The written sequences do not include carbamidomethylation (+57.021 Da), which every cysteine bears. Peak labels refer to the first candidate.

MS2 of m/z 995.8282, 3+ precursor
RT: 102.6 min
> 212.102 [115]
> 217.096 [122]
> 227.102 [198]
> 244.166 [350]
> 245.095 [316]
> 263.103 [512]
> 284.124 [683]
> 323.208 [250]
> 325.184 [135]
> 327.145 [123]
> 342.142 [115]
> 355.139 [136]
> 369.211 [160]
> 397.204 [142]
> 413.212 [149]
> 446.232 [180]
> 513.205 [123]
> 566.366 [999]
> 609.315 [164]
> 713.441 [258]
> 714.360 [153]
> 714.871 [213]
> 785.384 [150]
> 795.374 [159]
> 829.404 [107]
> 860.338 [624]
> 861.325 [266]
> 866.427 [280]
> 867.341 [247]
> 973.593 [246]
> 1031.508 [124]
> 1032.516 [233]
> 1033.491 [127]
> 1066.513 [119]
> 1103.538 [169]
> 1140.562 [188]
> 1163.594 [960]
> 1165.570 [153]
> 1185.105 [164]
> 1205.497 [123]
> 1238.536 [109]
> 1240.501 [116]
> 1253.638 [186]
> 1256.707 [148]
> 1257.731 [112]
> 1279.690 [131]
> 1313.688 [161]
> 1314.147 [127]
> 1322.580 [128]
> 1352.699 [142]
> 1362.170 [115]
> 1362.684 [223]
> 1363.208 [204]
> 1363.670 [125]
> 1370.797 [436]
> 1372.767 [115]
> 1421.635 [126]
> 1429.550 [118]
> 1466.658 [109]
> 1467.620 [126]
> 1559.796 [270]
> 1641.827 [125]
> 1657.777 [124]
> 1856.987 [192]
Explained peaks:
  212.102 internal GGP
  244.166 y2
  245.095 b2-H2O
  263.103 b2
  323.208 internal PPK
  342.142 b3-H2O
  566.366 y5
  713.441 y6
  973.593 y8
  1185.105 y22²⁺
  1313.688 y24²⁺
  1362.170 y25²⁺
  1370.797 y13
First choice: [+42.0106]-YGPPCPSCPAPEFLGGPSVFLFPPKPK [speculative, 30%]; none of these [fair, 70%]

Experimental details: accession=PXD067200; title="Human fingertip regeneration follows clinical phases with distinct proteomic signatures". Origin (species): Homo sapiens. Sample details: material: wound fluid; clinical group: fingertip amputation wound; treatment: silicone finger cap. Cleaved with trypsin. Measurements were performed with Q Exactive HF as the instrument.